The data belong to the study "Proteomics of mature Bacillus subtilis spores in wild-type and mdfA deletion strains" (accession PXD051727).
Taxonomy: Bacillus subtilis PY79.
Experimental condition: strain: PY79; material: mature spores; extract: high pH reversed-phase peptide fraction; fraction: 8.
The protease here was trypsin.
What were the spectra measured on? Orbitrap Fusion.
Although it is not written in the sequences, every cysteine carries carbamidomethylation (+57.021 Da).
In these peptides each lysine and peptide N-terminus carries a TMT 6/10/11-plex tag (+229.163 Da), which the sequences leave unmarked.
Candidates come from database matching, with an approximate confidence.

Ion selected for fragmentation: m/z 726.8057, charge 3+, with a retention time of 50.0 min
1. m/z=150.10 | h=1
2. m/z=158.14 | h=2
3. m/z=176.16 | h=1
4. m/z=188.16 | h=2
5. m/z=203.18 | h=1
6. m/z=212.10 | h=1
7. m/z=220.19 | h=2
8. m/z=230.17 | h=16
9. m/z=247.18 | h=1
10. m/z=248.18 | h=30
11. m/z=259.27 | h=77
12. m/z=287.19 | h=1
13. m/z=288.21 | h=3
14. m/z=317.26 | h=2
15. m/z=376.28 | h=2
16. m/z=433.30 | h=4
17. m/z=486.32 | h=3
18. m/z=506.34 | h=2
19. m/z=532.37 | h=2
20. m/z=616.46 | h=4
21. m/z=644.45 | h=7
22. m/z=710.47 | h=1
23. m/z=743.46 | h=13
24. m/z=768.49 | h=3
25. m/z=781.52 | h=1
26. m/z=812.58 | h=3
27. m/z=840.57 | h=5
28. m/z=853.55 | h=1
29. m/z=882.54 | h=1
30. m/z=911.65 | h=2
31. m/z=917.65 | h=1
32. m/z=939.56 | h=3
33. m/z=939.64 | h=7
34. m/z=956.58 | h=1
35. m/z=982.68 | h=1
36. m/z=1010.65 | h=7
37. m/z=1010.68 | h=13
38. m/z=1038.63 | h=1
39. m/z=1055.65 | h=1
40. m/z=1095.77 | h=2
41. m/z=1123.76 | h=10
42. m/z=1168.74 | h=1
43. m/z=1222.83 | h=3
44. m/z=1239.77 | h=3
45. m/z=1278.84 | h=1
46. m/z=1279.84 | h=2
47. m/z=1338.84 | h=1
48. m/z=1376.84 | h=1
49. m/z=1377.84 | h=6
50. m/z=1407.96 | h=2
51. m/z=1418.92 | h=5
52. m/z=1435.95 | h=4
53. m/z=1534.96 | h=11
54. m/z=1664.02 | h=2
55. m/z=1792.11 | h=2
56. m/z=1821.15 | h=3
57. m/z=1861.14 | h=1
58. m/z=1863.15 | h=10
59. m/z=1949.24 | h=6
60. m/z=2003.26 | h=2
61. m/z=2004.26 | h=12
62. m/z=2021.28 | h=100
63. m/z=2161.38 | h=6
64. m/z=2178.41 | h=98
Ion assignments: 376.28 (y1), 433.30 (y2), 532.37 (y3), 743.46 (y5), 956.58 (y7), 1055.65 (y8), 1168.74 (y9), 1239.77 (y10), 1338.84 (y11), 1534.96 (y13), 287.19 (b1), 644.45 (b2), 840.57 (b4), 939.64 (b5), 1010.68 (b6), 1123.76 (b7), 1222.83 (b8), 1435.95 (b10), 882.54 (y6-NH3), 939.56 (y7-NH3), 1038.63 (y8-NH3), 1418.92 (b10-NH3), 616.46 (a2), 812.58 (a4), 911.65 (a5), 982.68 (a6), 1095.77 (a7), 1407.96 (a10), 2178.41 (parent), 230.17 (whole tag)
Proposed sequence: GKPVVAIVGRPNVGK, probability 0.99
Modifications: only the fixed ones
Formula: C91[13C]12H179N24[15N]3O23
Monoisotopic mass: 2177.3981 Da
Error: -1.3 ppm
Cleavages seen: 11 of 14
Residues the ladder does not order: P3-V4, G9-R10, P11-N12